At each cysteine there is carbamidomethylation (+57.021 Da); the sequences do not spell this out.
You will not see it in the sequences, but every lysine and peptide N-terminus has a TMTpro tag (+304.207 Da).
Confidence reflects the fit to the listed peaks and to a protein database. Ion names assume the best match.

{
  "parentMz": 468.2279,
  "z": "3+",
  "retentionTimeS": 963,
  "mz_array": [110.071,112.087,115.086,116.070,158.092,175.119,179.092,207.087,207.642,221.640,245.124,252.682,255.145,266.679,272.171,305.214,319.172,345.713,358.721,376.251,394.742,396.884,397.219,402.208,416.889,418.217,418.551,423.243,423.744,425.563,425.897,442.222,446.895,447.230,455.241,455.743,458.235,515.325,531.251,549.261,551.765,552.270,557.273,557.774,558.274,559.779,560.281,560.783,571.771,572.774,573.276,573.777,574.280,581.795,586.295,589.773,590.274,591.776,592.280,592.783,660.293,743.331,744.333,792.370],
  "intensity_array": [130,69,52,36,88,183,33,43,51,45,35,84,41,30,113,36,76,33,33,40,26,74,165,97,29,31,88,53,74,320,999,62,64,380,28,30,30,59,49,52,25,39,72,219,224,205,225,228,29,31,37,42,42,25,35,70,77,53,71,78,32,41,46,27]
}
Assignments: 175.119 = y_1+ +R; 319.172 = y_3+ +GS; 376.251 = b_1+ +A; 266.679 = b_2++ +R; 158.092 = y_1-NH3+; 245.124 = y_2-NH3+; 402.208 = y_4-CH4SO+; 531.251 = y_5-CH4SO+; 660.293 = y_6-CH4SO+; 515.325 = b_2-NH3+; 446.895 = precursor-CH4SO+++; 112.087 = Imm-R-NH3; 305.214 = tag ion
Putative peptide: ARM[Oxidation]EEM[Oxidation]GSR
Reliability: probable
Also possible: none
Modifications: oxidation on M3 and oxidation on M6 | Formula: C48[13C]7H96N16[15N]2O20S2 | Theoretical neutral mass: 1401.6665 Da | Error: -3.3 ppm | Intensity explained: 14% | Backbone bonds with an ion: 4 of 8 | Protein's organism: Homo sapiens | Order taken from the database: M3-M6, G7-S8

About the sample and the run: Organism: Homo sapiens. Peptides were generated by digestion with trypsin. The instrument in this experiment was Orbitrap Exploris 480; ions were fragmented by HCD.